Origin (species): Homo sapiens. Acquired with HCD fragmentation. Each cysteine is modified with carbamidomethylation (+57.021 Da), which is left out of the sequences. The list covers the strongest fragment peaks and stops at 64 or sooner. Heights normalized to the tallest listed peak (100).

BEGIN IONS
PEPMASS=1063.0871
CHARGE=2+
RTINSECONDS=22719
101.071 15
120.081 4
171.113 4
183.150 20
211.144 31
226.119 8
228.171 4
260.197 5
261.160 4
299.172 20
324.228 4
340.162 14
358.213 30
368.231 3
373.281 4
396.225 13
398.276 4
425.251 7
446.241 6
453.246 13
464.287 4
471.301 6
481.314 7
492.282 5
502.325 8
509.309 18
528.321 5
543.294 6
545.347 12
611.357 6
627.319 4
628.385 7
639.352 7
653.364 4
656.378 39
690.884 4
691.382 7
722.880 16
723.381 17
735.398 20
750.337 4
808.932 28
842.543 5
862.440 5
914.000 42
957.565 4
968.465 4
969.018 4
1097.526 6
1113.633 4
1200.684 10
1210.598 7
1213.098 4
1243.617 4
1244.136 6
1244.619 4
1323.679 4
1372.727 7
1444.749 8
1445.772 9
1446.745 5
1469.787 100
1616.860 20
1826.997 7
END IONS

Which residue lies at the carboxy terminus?
Lysine, written K.

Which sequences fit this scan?
1. LGQPIFPGDSGVDQLVEIIK [high]

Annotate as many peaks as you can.
260.20 (y2), 373.28 (y3), 502.33 (y4), 842.54 (y7), 957.57 (y8), 1200.68 (y11), 1372.73 (y13), 1469.79 (y14), 735.40 (y14++), 1616.86 (y15), 808.93 (y15++), 1827.00 (y17), 914.00 (y17++), 171.11 (b2), 299.17 (b3), 396.23 (b4), 509.31 (b5), 656.38 (b6), 969.02 (y18-H2O++), 492.28 (b5-NH3), 639.35 (b6-NH3), 368.23 (a4), 481.31 (a5), 628.39 (a6), 183.15 (internal-PI-CO), 211.14 (internal-PI), 226.12 (internal-QP), 261.16 (internal-IF), 358.21 (internal-PIF), 627.32 (internal-PIFPGD), 101.07 (Imm-Q), 120.08 (Imm-F)

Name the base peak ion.
At m/z 1469.787: y14, corresponding to the last 14 residues (PGDSGVDQLVEIIK), charge 1+.